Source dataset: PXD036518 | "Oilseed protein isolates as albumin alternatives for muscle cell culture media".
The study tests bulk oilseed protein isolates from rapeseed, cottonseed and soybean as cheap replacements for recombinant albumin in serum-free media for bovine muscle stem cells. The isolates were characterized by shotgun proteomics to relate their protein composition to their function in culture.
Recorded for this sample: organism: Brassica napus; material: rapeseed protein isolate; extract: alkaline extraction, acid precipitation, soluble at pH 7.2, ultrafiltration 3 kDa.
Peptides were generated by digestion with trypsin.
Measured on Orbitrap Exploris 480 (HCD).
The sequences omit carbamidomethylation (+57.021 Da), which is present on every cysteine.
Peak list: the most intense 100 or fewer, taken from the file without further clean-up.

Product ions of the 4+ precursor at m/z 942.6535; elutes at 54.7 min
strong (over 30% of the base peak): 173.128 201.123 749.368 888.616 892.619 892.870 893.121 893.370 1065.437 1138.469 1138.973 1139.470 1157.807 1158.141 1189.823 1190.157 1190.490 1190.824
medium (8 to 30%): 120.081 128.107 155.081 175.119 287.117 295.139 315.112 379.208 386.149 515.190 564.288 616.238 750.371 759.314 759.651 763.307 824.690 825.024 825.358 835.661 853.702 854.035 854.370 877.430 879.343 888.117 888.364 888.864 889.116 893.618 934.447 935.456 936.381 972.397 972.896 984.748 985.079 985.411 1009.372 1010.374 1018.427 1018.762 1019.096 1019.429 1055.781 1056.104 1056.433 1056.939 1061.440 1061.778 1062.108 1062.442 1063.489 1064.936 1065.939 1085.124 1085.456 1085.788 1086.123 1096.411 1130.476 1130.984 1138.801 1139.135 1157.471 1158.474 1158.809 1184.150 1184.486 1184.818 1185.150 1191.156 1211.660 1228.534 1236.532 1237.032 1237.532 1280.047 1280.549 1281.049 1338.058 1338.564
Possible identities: {"VTPGCAETFMDSPVFGQGQSQEQGQEGQGQGQGFR and a potassium ion in place of a proton (+37.956 Da), position not fixed by the fragments": "very likely, 90%"}
Precursor neutral mass: 3766.585 Da
Peak assignments:
120.081	F immonium
173.128	a2+
175.119	y1+
201.123	b2+
315.112	internal PGC
379.208	y3+
386.149	internal PGCA
515.190	internal PGCAE
564.288	y5+
616.238	internal PGCAET
749.368	y7+
750.371	y7+ isotope
763.307	y14-H2O++
877.430	y8+
892.619	y33++++
892.870	y33++++ isotope
893.121	y33++++ 2nd isotope
893.370	y33++++ 3rd isotope
934.447	y9+
935.456	y9+ isotope
972.397	y18++
972.896	y18++ isotope
1063.489	y10+
1064.936	y20++
1065.437	y20++ isotope
1065.939	y20++ 2nd isotope
1138.469	y21++
1138.973	y21++ isotope
1139.470	y21++ 2nd isotope
1236.532	y23++
1237.032	y23++ isotope
1237.532	y23++ 2nd isotope
1280.047	y24++
1280.549	y24++ isotope
1281.049	y24++ 2nd isotope